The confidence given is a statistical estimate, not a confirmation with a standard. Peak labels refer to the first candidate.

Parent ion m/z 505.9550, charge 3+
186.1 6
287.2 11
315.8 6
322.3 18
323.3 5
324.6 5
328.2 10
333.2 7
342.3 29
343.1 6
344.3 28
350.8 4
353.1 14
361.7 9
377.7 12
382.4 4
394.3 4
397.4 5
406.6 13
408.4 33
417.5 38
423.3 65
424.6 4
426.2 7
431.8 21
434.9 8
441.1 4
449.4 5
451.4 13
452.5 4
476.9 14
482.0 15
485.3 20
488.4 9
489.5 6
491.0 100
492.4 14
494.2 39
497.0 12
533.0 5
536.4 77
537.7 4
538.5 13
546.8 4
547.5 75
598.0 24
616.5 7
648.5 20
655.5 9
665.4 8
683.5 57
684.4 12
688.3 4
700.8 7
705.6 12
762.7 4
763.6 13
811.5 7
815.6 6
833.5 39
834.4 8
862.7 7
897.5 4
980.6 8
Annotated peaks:
- 491.0: b6²⁺
- 536.4: y4
- 547.5: b2 or b7²⁺
- 423.3: y3
- 683.5: y5
- 833.5: b5
- 417.5: b5²⁺
- 408.4: b5-H2O²⁺
- 342.3: y5²⁺
- 598.0: b8²⁺
- 648.5: b3
- 485.3: y8²⁺
- 322.3: y2
- 482.0: b6-H2O²⁺
- 406.6: y6²⁺
- 538.5: b7-H2O²⁺
- 705.6: b4
- 684.4: y5 iso1
- 834.4: b5 iso1
- 434.9: y7²⁺
- 980.6: b6
- 811.5: y6
- 815.6: b5-H2O
Sequence: [TMTpro]-LETGQFLTFR, probability 99%
Modified residues: a TMTpro tag on the N-terminus | Elemental formula: C64[13C]7H111N15[15N]2O19 | Intensity explained: 66% | Bond coverage: 7 of 9 | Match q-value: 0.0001 | Organism: Mus musculus | Neutral mass: 1514.843 Da

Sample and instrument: Origin (species): Mus musculus. Experimental condition: material: retina; mixed conditions: nine mouse strains at 4, 12 and 18 months, both sexes, plus pooled carrier channel. Peptides were produced with trypsin as the protease. Fragmentation was carried out by CID, with Orbitrap Eclipse as the instrument. The fragment scans are low resolution (about ±0.5 m/z).